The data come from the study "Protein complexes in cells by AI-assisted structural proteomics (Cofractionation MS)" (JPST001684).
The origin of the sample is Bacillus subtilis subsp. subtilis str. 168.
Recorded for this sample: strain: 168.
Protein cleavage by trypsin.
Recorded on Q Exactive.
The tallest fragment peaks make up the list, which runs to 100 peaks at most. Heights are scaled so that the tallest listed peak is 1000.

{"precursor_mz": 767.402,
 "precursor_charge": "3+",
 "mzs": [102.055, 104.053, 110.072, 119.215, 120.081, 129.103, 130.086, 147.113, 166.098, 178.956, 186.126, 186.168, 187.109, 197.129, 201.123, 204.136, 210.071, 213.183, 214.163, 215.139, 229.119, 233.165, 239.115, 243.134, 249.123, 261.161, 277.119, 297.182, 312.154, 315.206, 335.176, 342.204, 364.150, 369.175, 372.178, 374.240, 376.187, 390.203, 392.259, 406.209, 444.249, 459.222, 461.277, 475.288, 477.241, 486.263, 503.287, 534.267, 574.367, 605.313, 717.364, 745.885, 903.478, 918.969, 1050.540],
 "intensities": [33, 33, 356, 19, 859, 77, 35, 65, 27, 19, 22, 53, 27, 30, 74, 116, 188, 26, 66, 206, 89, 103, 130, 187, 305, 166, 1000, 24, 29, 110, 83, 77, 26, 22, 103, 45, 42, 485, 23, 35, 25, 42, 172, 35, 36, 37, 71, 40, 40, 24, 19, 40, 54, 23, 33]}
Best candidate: HTIIPDRIEAGTFMIAGAAMGK
Conf.: 90%
Alternatives: none
Modifications: none
Bond coverage: 8 of 21
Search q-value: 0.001
Protein's organism: Bacillus subtilis
Neutral mass: 2299.184 Da
Peak labels:
  102.055 imm. E
  104.053 imm. M
  110.072 imm. H
  120.081 imm. F
  129.103 y1-H2O
  130.086 y1-NH3
  147.113 y1
  186.126 y2-H2O
  187.109 y2-NH3
  204.136 y2
  239.115 b2
  335.176 y3
  406.209 y4
  477.241 y5
  534.267 y6
  605.313 y7
  903.478 b17-H2O^2+